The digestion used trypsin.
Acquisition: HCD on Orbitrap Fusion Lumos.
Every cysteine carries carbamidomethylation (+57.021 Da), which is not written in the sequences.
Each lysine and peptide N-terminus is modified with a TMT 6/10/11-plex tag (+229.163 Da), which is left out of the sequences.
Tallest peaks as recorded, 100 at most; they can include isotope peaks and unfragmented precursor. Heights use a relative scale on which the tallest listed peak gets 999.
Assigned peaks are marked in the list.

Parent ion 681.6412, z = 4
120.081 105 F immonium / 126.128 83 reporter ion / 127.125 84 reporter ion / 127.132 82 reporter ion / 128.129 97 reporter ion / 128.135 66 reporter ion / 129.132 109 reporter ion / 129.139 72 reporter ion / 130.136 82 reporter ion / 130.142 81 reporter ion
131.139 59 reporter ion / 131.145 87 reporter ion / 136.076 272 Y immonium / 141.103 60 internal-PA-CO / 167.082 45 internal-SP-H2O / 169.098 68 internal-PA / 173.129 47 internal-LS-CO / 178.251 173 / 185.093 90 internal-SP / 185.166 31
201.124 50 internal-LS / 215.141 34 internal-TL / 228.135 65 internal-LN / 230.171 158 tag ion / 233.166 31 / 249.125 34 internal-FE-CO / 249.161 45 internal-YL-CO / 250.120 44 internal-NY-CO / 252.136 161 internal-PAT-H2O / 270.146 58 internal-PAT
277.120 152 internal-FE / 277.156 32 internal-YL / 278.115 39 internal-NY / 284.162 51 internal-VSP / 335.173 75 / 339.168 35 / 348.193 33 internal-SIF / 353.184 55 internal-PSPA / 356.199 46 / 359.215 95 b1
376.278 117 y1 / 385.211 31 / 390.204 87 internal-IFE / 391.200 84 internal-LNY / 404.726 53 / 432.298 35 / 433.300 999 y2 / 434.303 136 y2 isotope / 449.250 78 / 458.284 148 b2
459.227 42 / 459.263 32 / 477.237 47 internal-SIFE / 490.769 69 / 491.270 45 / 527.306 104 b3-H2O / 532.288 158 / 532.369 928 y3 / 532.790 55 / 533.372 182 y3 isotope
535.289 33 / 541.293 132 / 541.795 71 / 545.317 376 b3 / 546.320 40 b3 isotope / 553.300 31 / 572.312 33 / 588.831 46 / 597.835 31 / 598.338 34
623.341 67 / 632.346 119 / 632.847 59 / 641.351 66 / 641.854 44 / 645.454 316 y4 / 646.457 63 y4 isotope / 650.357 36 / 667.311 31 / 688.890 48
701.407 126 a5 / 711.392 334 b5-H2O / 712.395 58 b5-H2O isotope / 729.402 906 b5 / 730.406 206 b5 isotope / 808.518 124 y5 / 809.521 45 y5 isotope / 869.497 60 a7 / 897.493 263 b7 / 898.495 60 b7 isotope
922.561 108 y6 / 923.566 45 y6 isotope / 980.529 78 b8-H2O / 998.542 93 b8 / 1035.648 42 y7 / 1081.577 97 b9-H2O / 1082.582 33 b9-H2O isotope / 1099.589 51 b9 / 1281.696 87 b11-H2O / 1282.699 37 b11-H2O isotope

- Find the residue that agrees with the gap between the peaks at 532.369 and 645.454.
  The separation is 113.085, consistent with leucine or isoleucine (L/I) at residue mass 113.084.

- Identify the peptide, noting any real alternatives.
  EVSPSPATTLSIFELNYLVGK
Estimated confidence: 0.99
Alternatives: none found

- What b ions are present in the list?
  b1, b2, b3, b5, b7, b8 and b9.

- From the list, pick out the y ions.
  y1, y2, y3, y4, y5, y6 and y7.

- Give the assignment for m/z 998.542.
  Ion: b8. m/z: 998.542. Corresponds to the first 8 residues (EVSPSPAT), charge 1+.

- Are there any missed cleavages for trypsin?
  The peptide contains none.